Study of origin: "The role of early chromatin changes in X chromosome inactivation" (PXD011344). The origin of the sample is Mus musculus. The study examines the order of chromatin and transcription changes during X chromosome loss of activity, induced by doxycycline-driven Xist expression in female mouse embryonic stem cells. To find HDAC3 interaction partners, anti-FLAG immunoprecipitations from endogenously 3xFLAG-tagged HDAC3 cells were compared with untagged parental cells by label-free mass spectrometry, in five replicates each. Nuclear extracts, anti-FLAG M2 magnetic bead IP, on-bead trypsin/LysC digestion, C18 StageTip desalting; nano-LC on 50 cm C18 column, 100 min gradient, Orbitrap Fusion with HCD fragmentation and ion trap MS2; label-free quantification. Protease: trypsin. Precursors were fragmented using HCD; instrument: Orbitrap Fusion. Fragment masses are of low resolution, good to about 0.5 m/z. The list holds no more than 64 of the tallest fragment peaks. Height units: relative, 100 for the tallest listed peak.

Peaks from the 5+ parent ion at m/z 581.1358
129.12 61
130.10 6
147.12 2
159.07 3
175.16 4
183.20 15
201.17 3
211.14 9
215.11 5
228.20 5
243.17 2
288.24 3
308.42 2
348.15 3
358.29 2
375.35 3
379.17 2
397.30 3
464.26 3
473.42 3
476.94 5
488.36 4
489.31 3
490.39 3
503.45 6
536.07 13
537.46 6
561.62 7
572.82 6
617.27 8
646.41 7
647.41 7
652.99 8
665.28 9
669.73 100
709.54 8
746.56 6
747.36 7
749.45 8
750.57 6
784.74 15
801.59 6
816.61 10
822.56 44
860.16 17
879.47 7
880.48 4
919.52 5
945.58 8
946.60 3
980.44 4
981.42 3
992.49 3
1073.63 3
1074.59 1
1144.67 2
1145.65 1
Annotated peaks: {"y1": 175.16, "b2-NH3": 211.14, "b2": 228.20, "y8²⁺": 473.42, "y4": 503.45, "y9²⁺": 537.46, "b6": 665.28, "y20³⁺": 784.74, "y7": 816.61, "y21³⁺": 822.56, "y22³⁺": 860.16, "b15²⁺": 879.47, "y8": 945.58, "y8+i": 946.60, "y9": 1073.63, "y9+i": 1074.59, "y10": 1144.67, "y10+i": 1145.65}
Ranked matches: {"VKPLLNSIRHEDELLAKEAELTKVR": 0.98}
Mods: none | Calculated mass: 2900.6447 Da | Matched intensity: 30% | Bonds covered: 11 of 24 | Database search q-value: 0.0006 | Protein: Myosin-9 (Myh9, Q8VDD5) | Organism: Mus musculus | Residues the ladder does not order: V1-K2, S7-L15, A19-L21, T22-V24